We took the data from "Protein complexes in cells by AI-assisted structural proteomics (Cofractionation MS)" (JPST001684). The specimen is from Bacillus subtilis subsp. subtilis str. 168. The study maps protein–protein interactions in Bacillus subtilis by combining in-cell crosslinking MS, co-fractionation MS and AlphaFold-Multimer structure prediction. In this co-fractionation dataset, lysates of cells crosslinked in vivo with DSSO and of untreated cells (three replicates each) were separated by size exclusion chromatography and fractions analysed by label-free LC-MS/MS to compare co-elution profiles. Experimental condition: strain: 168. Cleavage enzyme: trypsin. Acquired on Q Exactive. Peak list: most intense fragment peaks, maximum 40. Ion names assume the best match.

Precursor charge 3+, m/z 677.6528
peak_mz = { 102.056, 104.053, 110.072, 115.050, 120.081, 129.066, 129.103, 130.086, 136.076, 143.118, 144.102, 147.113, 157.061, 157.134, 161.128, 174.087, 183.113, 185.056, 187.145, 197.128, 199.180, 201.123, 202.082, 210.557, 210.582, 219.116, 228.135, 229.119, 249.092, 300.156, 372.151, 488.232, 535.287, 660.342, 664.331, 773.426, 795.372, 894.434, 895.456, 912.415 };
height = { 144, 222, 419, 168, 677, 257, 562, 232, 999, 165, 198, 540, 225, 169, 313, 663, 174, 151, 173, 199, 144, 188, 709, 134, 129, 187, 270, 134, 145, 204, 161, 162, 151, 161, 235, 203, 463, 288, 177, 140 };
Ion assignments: [(102.056, "immonium E"), (104.053, "immonium M"), (129.103, "y1-H2O"), (130.086, "y1-NH3"), (147.113, "y1"), (174.087, "a2"), (185.056, "b2-NH3"), (202.082, "b2"), (300.156, "internal IDA"), (372.151, "b4-H2O"), (535.287, "y5"), (664.331, "y6"), (795.372, "y7"), (894.434, "y8")]
Top candidate: NSSTIDALSTM(+15.99)VMEGSMIK [fairly high, 90%]
Error: -0.2 ppm; Share of listed intensity explained: 43%; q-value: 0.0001; Residues whose order the peaks leave open: N1-S2, S3-M11, G15-I18